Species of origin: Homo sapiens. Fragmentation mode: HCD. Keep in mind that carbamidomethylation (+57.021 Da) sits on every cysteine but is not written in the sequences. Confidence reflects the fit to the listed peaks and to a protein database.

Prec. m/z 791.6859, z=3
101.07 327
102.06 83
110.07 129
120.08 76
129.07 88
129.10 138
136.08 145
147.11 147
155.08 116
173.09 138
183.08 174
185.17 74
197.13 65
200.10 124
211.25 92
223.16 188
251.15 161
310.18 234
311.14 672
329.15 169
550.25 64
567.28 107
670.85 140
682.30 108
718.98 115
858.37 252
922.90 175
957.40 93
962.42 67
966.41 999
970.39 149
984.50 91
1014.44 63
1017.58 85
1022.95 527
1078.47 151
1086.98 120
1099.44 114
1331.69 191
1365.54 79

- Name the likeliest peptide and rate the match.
  EAQLSELRSEMECQN[Deamidated]QEYK 0.95

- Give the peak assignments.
  101.07,imm. Q
102.06,a1
129.10,y1-H2O
136.08,imm. Y
147.11,y1
173.09,a2
183.08,b2-H2O
200.10,int AQ
310.18,y2
311.14,b3-H2O
329.15,b3
550.25,y4-NH3
567.28,y4
682.30,y5
858.37,y13(2+)
922.90,y14(2+)
957.40,y15-H2O(2+)
966.41,y15(2+)
970.39,y7
1014.44,y16-NH3(2+)
1022.95,y16(2+)
1078.47,y17-NH3(2+)
1086.98,y17(2+)
1099.44,y8

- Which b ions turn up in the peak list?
  b3.